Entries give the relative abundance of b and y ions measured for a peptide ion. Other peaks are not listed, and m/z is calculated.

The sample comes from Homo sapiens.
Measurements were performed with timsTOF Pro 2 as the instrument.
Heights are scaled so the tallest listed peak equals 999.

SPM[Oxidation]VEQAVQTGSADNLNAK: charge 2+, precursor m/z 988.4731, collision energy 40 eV
332.127 999 b3
332.193 630 y3
431.196 975 b4
559.320 939 y5
674.347 714 y6
688.297 666 b6
745.384 547 y7
759.334 345 b7
858.403 666 b8
889.437 761 y9
986.461 701 b9
990.485 404 y10
1087.509 642 b10
1118.544 488 y11
1217.612 131 y12
1288.649 274 y13

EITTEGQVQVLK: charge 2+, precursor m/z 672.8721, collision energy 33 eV
243.134 626 b2
344.182 612 b3
359.265 260 y3
445.229 661 b4
487.324 450 y4
574.272 274 b5
586.392 570 y5
714.451 366 y6
759.352 225 b7
771.472 999 y7
900.515 514 y8
986.479 436 b9
1001.563 485 y9
1085.547 310 b10
1102.610 380 y10
1198.631 289 b11

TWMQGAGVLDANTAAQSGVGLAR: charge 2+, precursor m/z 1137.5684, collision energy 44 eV
288.134 420 b2
416.262 405 y4
515.330 536 y5
547.233 724 b4
572.352 159 y6
604.255 782 b5
659.383 145 y7
675.292 709 b6
787.442 145 y8
831.382 840 b8
858.479 304 y9
929.516 695 y10
944.466 854 b9
1030.564 999 y11
1059.493 739 b10
1130.530 796 b11
1144.607 304 y12
1215.644 536 y13
1330.671 811 y14
1542.823 637 y16

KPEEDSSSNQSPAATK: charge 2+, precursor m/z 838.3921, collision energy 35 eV
319.198 542 y3
355.198 828 b3
487.287 828 y5
599.267 799 b5
686.299 342 b6
702.378 728 y7
816.421 885 y8
860.363 143 b8
903.453 999 y9
1077.517 685 y11
1189.497 628 b11
1192.544 657 y12
1321.587 314 y13
1428.624 400 b14
1450.629 628 y14

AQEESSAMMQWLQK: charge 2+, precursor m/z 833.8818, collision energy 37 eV
200.103 199 b2
275.171 235 y2
329.146 434 b3
388.255 416 y3
458.188 351 b4
545.220 83 b5
574.335 999 y4
632.252 188 b6
702.393 467 y5
703.289 290 b7
833.434 395 y6
834.330 384 b8
964.474 380 y7
965.370 148 b9
1035.511 503 y8
1093.429 221 b10
1122.543 416 y9
1209.575 232 y10
1279.508 51 b11
1338.618 188 y11
1392.592 72 b12
1467.661 51 y12